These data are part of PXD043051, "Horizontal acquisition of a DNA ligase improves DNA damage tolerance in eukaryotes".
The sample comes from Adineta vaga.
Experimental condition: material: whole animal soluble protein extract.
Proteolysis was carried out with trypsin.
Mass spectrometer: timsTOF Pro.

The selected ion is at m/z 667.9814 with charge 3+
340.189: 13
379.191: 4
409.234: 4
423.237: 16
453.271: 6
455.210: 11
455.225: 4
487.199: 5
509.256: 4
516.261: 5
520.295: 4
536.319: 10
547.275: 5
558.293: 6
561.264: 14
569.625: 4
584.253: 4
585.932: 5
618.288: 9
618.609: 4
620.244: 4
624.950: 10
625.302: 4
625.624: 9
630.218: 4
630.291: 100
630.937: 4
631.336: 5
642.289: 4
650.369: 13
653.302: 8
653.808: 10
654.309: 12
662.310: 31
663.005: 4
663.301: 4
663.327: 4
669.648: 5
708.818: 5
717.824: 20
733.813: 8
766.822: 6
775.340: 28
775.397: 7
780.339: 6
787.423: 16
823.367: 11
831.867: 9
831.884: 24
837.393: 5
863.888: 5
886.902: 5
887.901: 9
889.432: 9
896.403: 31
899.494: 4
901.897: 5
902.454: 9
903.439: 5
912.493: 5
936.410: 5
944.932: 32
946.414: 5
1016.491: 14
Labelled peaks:
423.237  y3 +FTR
536.319  y4 +I
650.369  y5 +N
787.423  y6 +H
902.454  y7 +D
1016.491  y8 +N
653.302  y11^2 +ASM
717.824  y12^2 +E
775.340  y13^2 +D
831.884  y14^2 +L
896.403  y15^2 +E
944.932  y16^2 +P
630.291  y16^3
340.189  b3 +LPE
453.271  b4 +L
733.813  b13^2
863.888  b15^2 +IF
708.818  y12-18^2
766.822  y13-17^2
823.367  y14-17^2
887.901  y15-17^2
936.410  y16-17^2
837.393  b8-18
662.310  prec-17^3
584.253  internal PELDE
653.808  y11^2+i
654.309  y11^2+2i
First choice: LPELDEASMNDHNIFTR (firm, 99%)
Modified residues: none; Molecular formula: C85H132N24O30S; Theoretical neutral mass: 2000.9262 Da; Precursor error: -1.9 ppm; Share of listed intensity explained: 68%; Backbone bonds with an ion: 13 of 16; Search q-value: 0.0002; Precursor neutral mass: 2000.922 Da; Specificity: one end was not made by the enzyme; Order not shown by the fragments: A7-M9, T16-R17